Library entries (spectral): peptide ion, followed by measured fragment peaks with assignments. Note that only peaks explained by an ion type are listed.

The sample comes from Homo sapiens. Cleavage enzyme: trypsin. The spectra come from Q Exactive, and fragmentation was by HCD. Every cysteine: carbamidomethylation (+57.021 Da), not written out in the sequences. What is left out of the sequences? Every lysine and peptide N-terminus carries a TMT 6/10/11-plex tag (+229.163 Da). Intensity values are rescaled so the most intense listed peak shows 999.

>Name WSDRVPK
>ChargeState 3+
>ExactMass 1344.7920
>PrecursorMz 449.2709
Product m/z | RA | ion
----- | ----- | -----
159.0913 | 62 | W immonium
230.1700 | 999 | whole tag
237.1677 | 170 | y2²⁺
358.2650 | 125 | y1-H2O
364.7521 | 346 | y4²⁺
376.2753 | 507 | y1
387.7079 | 314 | b4²⁺
388.2554 | 49 | a1
416.2489 | 127 | b1
465.7814 | 66 | y6²⁺
473.3283 | 968 | y2
475.2862 | 30 | a2
485.2702 | 23 | b2-H2O
503.2809 | 113 | b2
572.3992 | 95 | y3
618.3086 | 329 | b3
757.3824 | 246 | b4-NH3
856.4509 | 30 | b5-NH3
913.5333 | 25 | y6-NH3
END
Chance of being right: 0.99

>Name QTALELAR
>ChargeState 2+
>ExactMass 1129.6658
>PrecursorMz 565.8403
Product m/z | RA | ion
----- | ----- | -----
157.1335 | 54 | AL-CO internal
158.0924 | 178 | y1-NH3
173.0918 | 26 | TA internal
175.1189 | 908 | y1
185.1283 | 55 | AL internal
215.1385 | 30 | LE-CO internal
225.1237 | 27 | LE-H2O internal
229.1296 | 215 | y2-NH3
230.1702 | 646 | whole tag
243.1338 | 116 | LE internal
246.1559 | 123 | y2
286.1751 | 27 | TAL internal
330.2337 | 235 | a1
342.2123 | 42 | y3-NH3
358.2282 | 392 | b1
359.2405 | 425 | y3
415.2189 | 57 | TALE internal
431.2813 | 35 | a2
459.2755 | 270 | b2
471.2548 | 34 | y4-NH3
488.2828 | 57 | y4
502.3192 | 43 | a3
512.3027 | 46 | b3-H2O
530.3128 | 611 | b3
556.8356 | 101 | p-H2O²⁺
557.3299 | 58 | p-NH3²⁺
615.4019 | 34 | a4
643.3972 | 577 | b4
672.4048 | 189 | y6
744.4453 | 147 | a5
772.4396 | 999 | b5
885.5261 | 259 | b6
END
Chance of being right: 0.99

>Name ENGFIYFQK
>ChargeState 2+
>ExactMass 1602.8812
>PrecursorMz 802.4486
Product m/z | RA | ion
----- | ----- | -----
120.0810 | 295 | F immonium
136.0758 | 177 | Y immonium
230.1702 | 999 | whole tag
249.1598 | 83 | IY-CO internal
277.1548 | 28 | IY internal
319.1406 | 53 | NGF internal
331.2184 | 138 | a1
359.2129 | 237 | b1
376.2756 | 492 | y1
424.2200 | 30 | FIY internal
445.2614 | 49 | a2
473.2558 | 121 | b2
487.3078 | 45 | y2-NH3
502.2823 | 42 | a3
504.3344 | 648 | y2
530.2773 | 160 | b3
649.3505 | 277 | a4
651.4026 | 248 | y3
677.3456 | 518 | b4
762.4335 | 86 | a5
790.4299 | 397 | b5
793.4424 | 42 | p-H2O²⁺
793.9352 | 147 | p-NH3²⁺
814.4668 | 280 | y4
925.5008 | 62 | a6
927.5494 | 101 | y5
953.4929 | 272 | b6
1072.5637 | 46 | a7
1074.6169 | 44 | y6
1100.5643 | 96 | b7
1131.6416 | 73 | y7
1228.6218 | 85 | b8
1245.6859 | 91 | y8
END
Chance of being right: 0.99

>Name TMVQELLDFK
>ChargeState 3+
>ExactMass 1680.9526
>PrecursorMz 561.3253
Product m/z | RA | ion
----- | ----- | -----
120.0811 | 128 | F immonium
199.1810 | 47 | LL-CO internal
201.1237 | 29 | LD-CO internal
215.1394 | 40 | EL-CO internal
227.1756 | 20 | LL internal
228.1345 | 23 | VQ internal
229.1185 | 38 | LD internal
230.1703 | 305 | whole tag
240.0980 | 33 | QE-H2O internal
243.1340 | 14 | EL internal
258.1085 | 87 | QE internal
303.2235 | 41 | a1
331.2182 | 179 | b1
342.2023 | 17 | LLD internal
359.2491 | 15 | y1-NH3
371.1925 | 10 | QEL internal
376.2759 | 457 | y1
434.2643 | 74 | a2
444.2483 | 34 | b2-H2O
462.2587 | 664 | b2
523.3445 | 854 | y2
533.3320 | 159 | a3
620.3615 | 51 | y3-H2O
638.3716 | 674 | y3
661.3918 | 74 | a4
689.3858 | 650 | b4
733.4463 | 22 | y4-H2O
751.4560 | 290 | y4
790.4341 | 230 | a5
801.4060 | 37 | b5-NH3
818.4285 | 999 | b5
864.5403 | 27 | y5
903.5189 | 25 | a6
931.5140 | 130 | b6
993.5781 | 14 | y6
1159.6221 | 12 | b8
END
Chance of being right: 0.99

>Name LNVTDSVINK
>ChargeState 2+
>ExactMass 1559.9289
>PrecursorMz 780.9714
Product m/z | RA | ion
----- | ----- | -----
230.1701 | 999 | whole tag
315.2593 | 69 | a1
343.2544 | 116 | b1
376.2753 | 504 | y1
457.2974 | 113 | b2
490.3186 | 137 | y2
528.3704 | 36 | a3
556.3677 | 31 | b3
603.4020 | 76 | y3
657.4128 | 28 | b4
702.4728 | 28 | y4
772.4410 | 182 | b5
789.4973 | 117 | y5
859.4688 | 109 | b6
904.5318 | 24 | y6
958.5389 | 77 | b7
1005.5800 | 58 | y7
1071.6281 | 57 | b8
1104.6501 | 25 | y8
END
Chance of being right: 0.99